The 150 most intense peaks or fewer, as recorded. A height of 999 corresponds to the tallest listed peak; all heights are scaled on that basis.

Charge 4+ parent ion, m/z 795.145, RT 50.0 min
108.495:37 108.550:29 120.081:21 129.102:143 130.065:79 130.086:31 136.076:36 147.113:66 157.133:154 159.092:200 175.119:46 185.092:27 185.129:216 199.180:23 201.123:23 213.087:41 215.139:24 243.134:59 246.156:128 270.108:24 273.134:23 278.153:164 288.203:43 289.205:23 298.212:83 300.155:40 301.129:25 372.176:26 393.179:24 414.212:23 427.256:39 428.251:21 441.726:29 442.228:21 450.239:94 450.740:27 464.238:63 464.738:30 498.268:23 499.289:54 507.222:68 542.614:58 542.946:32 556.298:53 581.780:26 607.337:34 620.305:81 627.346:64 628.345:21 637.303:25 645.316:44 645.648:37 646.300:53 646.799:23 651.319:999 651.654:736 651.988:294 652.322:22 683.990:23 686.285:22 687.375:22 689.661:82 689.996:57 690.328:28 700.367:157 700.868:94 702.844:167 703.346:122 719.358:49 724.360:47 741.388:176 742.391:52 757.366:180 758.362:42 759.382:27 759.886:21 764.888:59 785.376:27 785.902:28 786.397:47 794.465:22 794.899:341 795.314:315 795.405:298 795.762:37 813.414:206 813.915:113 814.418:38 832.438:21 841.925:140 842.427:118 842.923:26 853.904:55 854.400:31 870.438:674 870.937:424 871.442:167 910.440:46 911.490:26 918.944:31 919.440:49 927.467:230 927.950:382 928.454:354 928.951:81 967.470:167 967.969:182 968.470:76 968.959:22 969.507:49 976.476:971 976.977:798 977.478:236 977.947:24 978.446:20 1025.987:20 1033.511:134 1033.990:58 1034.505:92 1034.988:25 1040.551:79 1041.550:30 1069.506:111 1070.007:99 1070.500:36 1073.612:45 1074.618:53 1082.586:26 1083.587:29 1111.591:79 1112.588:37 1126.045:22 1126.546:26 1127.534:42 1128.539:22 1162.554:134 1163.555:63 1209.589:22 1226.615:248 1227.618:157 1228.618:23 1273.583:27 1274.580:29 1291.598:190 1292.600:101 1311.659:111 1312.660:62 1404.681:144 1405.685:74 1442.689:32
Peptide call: KIDAAQNWLADPN(+0.98)GGPEGEEQIRGALAEAR
Chance of being right: 0.99
Explained intensity: 68%
Backbone bonds with an ion: 18 of 29
Protein: Vinculin (VCL, P18206)
Position in protein: 387-416
Species: Homo sapiens
Assignments: 175.119 y1, 246.156 y2, 687.375 y7, 607.337 y11^2, 700.367 y13^2, 764.888 y14^2, 813.414 y15^2, 542.614 y15^3, 841.925 y16^2, 870.438 y17^2, 927.950 y18^2, 976.476 y19^2, 651.319 y19^3, 1033.990 y20^2, 689.661 y20^3, 1069.506 y21^2, 1126.045 y22^2, 428.251 b4, 499.289 b5, 627.346 b6, 741.388 b7, 927.467 b8, 464.238 b8^2, 1040.551 b9, 1111.591 b10, 556.298 b10^2, 1226.615 b11, 918.944 y18-H2O^2, 919.440 y18-NH3^2, 967.470 y19-H2O^2, 724.360 b7-NH3, 910.440 b8-NH3, 1209.589 b11-NH3, 1083.587 a10, 157.133 internal-LA-CO, 185.092 internal-DP-CO, 185.129 internal-LA, 213.087 internal-DP, 270.108 internal-PN(+0.98)G, 273.134 internal-NW-CO, 300.155 internal-IDA, 301.129 internal-NW, 414.212 internal-NWL, 159.092 immonium W, 464.738 b8^2 M+1, 542.946 y15^3 M+1, 628.345 b6 M+1, 651.654 y19^3 M+1, 651.988 y19^3 M+2, 652.322 y19^3 M+3, 689.996 y20^3 M+1, 690.328 y20^3 M+2, 700.868 y13^2 M+1, 742.391 b7 M+1, 813.915 y15^2 M+1, 814.418 y15^2 M+2, 842.427 y16^2 M+1, 842.923 y16^2 M+2, 870.937 y17^2 M+1, 871.442 y17^2 M+2, 928.454 y18^2 M+1, 928.951 y18^2 M+2, 967.969 y19-H2O^2 M+1, 968.470 y19-H2O^2 M+2, 976.977 y19^2 M+1, 977.478 y19^2 M+2, 1041.550 b9 M+1, 1070.007 y21^2 M+1, 1070.500 y21^2 M+2, 1112.588 b10 M+1, 1126.546 y22^2 M+1, 1227.618 b11 M+1, 1228.618 b11 M+2

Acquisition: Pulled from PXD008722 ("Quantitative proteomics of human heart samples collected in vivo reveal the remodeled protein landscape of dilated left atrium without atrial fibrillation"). Organism(s): Homo sapiens. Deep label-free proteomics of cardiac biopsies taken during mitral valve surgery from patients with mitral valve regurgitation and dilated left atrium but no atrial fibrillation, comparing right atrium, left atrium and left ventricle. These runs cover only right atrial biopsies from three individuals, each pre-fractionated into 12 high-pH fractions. Recorded for this sample: material: right atrium biopsy; clinical group: mitral valve regurgitation; fraction: 7. Digestion enzyme: trypsin. Fragmentation: HCD; instrument: Q Exactive.